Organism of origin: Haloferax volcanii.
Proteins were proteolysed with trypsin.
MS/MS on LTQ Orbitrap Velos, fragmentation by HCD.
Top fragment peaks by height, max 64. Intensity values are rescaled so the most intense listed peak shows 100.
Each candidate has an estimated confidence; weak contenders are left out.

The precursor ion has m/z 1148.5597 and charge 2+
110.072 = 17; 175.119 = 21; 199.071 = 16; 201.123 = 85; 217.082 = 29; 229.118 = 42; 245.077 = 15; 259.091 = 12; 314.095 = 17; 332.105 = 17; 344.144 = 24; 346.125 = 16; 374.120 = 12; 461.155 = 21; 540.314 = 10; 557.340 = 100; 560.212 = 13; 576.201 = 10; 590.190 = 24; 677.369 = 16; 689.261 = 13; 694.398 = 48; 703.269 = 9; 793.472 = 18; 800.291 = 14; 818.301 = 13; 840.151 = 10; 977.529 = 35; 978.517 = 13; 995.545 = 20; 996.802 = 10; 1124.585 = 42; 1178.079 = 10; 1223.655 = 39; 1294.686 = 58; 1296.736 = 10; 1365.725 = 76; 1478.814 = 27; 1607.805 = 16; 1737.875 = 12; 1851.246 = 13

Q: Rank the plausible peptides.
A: {"DIDTDEELAAVEW[+15.9949]VHPTAIR": "90%"}

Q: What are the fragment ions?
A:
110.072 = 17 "H immonium"; 175.119 = 21 "y1"; 199.071 = 16 "internal DT-H2O"; 201.123 = 85 "a2"; 217.082 = 29 "internal DT"; 229.118 = 42 "b2"; 245.077 = 15 "internal DE"; 259.091 = 12 "internal EE"; 314.095 = 17 "?"; 332.105 = 17 "?"; 344.144 = 24 "b3"; 346.125 = 16 "internal TDE"; 374.120 = 12 "internal DEE"; 461.155 = 21 "?"; 540.314 = 10 "y5-NH3"; 557.340 = 100 "y5"; 560.212 = 13 "b5"; 576.201 = 10 "?"; 590.190 = 24 "?"; 677.369 = 16 "y6-NH3"; 689.261 = 13 "b6"; 694.398 = 48 "y6"; 703.269 = 9 "?"; 793.472 = 18 "y7"; 800.291 = 14 "b7-H2O"; 818.301 = 13 "b7"; 840.151 = 10 "?"; 977.529 = 35 "y8-H2O"; 978.517 = 13 "y8-NH3"; 995.545 = 20 "y8"; 996.802 = 10 "?"; 1124.585 = 42 "y9"; 1178.079 = 10 "?"; 1223.655 = 39 "y10"; 1294.686 = 58 "y11"; 1296.736 = 10 "?"; 1365.725 = 76 "y12"; 1478.814 = 27 "y13"; 1607.805 = 16 "?"; 1737.875 = 12 "?"; 1851.246 = 13 "?"

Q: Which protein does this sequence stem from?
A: NUDIX domain-containing protein (JK351_12485, A0A8T5C3S2), residues 95 to 114.

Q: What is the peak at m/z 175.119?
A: The ion observed at m/z 175.119 is y1. It represents the last residue (R), charge 1+.